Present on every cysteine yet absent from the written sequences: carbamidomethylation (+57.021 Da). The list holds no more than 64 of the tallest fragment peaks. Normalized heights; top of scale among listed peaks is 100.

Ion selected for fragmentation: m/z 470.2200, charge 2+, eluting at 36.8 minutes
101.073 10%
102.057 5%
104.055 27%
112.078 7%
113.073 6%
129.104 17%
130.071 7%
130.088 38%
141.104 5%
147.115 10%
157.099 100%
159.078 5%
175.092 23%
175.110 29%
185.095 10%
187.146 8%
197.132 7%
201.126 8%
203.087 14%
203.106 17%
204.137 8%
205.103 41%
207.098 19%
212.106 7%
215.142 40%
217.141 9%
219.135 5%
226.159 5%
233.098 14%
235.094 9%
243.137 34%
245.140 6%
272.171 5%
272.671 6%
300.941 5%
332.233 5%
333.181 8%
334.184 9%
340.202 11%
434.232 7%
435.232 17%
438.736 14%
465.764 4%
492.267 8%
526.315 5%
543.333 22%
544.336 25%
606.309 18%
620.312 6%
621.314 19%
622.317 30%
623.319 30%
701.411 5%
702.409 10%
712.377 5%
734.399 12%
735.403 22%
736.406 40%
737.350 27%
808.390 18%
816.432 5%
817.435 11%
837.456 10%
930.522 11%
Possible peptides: {"MAMNSMVR": "90%"}
PTMs: none | Molecular formula: C36H66N12O11S3 | Intensity explained: 14% | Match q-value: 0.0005 | Protein match: Signal recognition particle protein (ffh, A0AAW9K3P2) | Measured neutral mass: 938.425 Da
Assigned peaks:
737.350  y6
104.055  Imm-M
175.092  a2
808.390  y7
606.309  y5
203.087  b2
492.267  y4

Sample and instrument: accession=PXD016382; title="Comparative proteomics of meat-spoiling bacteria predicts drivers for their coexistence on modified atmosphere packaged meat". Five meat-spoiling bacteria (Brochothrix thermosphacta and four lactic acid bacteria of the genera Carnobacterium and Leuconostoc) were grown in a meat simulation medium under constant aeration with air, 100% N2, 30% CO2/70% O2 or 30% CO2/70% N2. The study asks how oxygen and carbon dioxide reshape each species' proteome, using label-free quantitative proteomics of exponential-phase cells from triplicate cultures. Sample conditions: material: bacterial cells; medium: meat simulation medium; time: exponential growth phase. Proteolysis: trypsin. The measurements used Q Exactive HF-X as the mass spectrometer and HCD for fragmentation.